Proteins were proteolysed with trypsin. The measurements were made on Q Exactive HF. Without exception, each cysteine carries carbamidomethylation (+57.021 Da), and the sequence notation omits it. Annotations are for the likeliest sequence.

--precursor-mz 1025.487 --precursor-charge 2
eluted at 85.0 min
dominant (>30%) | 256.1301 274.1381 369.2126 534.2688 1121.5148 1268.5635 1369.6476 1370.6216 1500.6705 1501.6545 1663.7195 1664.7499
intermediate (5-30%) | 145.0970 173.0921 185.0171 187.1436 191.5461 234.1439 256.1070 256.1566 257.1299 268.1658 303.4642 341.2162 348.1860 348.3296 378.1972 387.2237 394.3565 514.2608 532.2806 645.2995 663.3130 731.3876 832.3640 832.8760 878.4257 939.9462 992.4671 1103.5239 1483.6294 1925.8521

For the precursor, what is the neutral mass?
2048.959 Da, the result of (m/z minus 1.00728) times 2.

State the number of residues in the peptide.
17 residues long.

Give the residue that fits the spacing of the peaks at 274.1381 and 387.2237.
The step is 113.0856; leucine or isoleucine (L/I) has residue mass 113.0841 and matches it.

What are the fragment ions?
234.14 → y2
348.19 → y3
534.27 → y4
663.31 → y5
878.43 → y7
992.47 → y8
1121.51 → y9
1268.56 → y10
1369.65 → y11
1500.67 → y12
1663.72 → y13
832.36 → y13++
173.09 → b2
274.14 → b3
387.22 → b4
645.30 → y5-H2O
1103.52 → y9-H2O
1483.63 → y12-NH3
256.13 → b3-H2O
369.21 → b4-H2O
532.28 → b5-H2O
1370.62 → b12-NH3
145.10 → a2
378.20 → internal-TIY

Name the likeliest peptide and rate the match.
TATIYMTFENSKEWNSK (prob. 99%)